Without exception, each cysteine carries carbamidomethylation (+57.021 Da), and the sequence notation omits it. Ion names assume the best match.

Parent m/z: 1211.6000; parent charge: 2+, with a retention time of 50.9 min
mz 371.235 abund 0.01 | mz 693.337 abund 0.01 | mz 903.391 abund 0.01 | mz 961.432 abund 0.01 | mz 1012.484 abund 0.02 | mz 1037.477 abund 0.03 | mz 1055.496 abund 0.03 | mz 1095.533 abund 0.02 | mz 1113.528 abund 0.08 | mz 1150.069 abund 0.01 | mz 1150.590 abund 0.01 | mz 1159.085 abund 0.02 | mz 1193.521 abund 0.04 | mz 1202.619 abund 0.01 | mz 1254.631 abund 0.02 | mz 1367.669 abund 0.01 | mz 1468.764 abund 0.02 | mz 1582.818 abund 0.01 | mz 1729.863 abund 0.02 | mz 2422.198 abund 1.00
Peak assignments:
  693.337 y7
  1055.496 y11
  1012.484 y19(2+)
  1254.631 b11
  1468.764 b13
  1582.818 b15
  1729.863 b16
  1159.085 b22(2+)
  1037.477 y11-H2O
  1150.590 y12-H2O
  1150.069 b22-H2O(2+)
  1202.619 parent-H2O(2+)
  2422.198 parent
Sequences that fit: {"ELGVPIVMHDYLTGGFTANTSLS": "90%"}
Formula: C108H168N26O35S
Calculated mass: 2421.1886 Da
Error: -1.3 ppm
Explained intensity: 86%
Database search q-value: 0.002
Species: Arabidopsis thaliana
Termini: one end was not made by the enzyme
Residues whose order the peaks leave open: E1-V4, P5-Y11, T17-L22

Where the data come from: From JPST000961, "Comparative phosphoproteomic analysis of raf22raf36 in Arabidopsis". Organism: Arabidopsis thaliana. Cleavage enzyme: trypsin. Run on TripleTOF 5600.